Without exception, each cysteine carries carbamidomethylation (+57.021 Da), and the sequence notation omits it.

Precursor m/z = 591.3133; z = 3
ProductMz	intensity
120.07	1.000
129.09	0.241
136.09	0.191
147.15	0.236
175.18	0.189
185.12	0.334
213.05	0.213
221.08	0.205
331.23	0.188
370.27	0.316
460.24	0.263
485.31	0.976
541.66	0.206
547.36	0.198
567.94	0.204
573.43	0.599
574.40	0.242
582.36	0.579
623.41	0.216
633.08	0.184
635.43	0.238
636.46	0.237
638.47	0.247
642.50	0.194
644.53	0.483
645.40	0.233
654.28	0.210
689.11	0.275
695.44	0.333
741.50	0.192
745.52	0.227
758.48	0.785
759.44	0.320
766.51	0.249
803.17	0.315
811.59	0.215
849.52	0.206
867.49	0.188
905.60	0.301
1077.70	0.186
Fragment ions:
y_1 +K: 147.15
y_3 +LA: 331.23
y_4 +E: 460.24
y_5 +I: 573.43
y_6 +A: 644.53
y_7 +N: 758.48
y_8 +F: 905.60
y_10 +AT: 1077.70
b_2 +DP: 213.05
b_5 +SGQ: 485.31
b_6 +P: 582.36
b_7 +L: 695.44
b_8 +A: 766.51
b_9 +T: 867.49
y_7-NH3: 741.50
y_12-H2O++: 635.43
b_9-H2O: 849.52
a_2: 185.12
imm. F: 120.07
y_5 iso1: 574.40
y_6 iso1: 645.40
y_7 iso1: 759.44
Proposed peptide: DPSGQPLATFNAIELAK (0.99)
Species: Toxoplasma gondii
Measured neutral mass: 1770.918 Da
Order taken from the database: D1-P2, S3-Q5, L15-A16

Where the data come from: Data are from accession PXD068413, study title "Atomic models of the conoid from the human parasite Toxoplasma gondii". Sample from Toxoplasma gondii. Peptides were generated by digestion with trypsin. The peptides were measured on Orbitrap Eclipse. Fragment tolerance: 0.5 m/z.